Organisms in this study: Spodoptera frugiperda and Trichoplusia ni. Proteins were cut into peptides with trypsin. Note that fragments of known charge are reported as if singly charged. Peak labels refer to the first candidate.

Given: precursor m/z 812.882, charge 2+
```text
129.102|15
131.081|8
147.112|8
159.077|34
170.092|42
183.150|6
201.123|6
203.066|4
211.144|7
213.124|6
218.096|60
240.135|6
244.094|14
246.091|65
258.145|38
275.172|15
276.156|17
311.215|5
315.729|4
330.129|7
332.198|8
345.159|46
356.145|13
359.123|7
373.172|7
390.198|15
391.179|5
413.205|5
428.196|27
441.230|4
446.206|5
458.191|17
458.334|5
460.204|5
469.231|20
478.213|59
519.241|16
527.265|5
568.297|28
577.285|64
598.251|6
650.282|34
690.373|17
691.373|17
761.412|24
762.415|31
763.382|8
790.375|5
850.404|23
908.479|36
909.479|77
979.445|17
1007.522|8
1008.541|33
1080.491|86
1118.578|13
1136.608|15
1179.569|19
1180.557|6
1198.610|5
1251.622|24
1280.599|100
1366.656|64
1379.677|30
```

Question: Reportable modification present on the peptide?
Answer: The answer is no.

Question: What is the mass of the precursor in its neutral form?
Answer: Mass (neutral) 1623.749 Da, computed as (m/z − 1.00728) × 2.

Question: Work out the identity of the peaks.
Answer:
147.112,y1
275.172,y2
390.198,y3
519.241,y4
650.282,y5
850.404,y7
979.445,y8
1080.491,y9
1179.569,y10
1280.599,y11
1379.677,y12
246.091,b2
345.159,b3
446.206,b4
129.102,y1-18
258.145,y2-17
373.172,y3-17
428.196,b4-18
527.265,b5-18
218.096,a2
201.123,VT internal
244.094,DQ internal

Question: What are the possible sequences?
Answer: NMVTVTESIMEDQK (near certain)